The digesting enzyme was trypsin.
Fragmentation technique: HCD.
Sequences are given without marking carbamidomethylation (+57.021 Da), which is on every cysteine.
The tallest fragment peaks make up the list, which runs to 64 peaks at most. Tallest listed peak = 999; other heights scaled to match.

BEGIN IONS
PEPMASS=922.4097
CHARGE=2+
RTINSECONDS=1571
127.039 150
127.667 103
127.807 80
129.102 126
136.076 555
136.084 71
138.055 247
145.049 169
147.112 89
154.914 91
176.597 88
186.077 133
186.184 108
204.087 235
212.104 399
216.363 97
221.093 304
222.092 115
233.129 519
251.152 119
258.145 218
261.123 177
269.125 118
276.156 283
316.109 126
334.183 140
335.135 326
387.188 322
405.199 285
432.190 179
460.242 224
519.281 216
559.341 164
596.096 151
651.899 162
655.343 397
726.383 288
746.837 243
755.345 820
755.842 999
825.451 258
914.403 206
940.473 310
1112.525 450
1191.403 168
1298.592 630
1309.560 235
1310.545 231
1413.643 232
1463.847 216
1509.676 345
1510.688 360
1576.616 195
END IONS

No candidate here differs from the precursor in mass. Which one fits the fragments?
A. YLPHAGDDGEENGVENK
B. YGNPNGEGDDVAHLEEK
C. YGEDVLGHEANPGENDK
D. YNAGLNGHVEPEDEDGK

B. Totals of matched b and y ions: 1 for A, 14 for B, 2 for C and 1 for D.

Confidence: very high
What each peak is:
129.102 y1-H2O
136.076 imm. Y
147.112 y1
212.104 NP internal
221.093 b2
251.152 HL internal
258.145 y2-H2O
269.125 GNP internal
276.156 y2
335.135 b3
387.188 y3-H2O
405.199 y3
432.190 b4
655.343 y5
726.383 y6
746.837 y14-NH3^2
755.345 y14^2
755.842 y14^2 13C
825.451 y7
940.473 y8
1112.525 y10
1298.592 y12
1509.676 y14
1510.688 y14 13C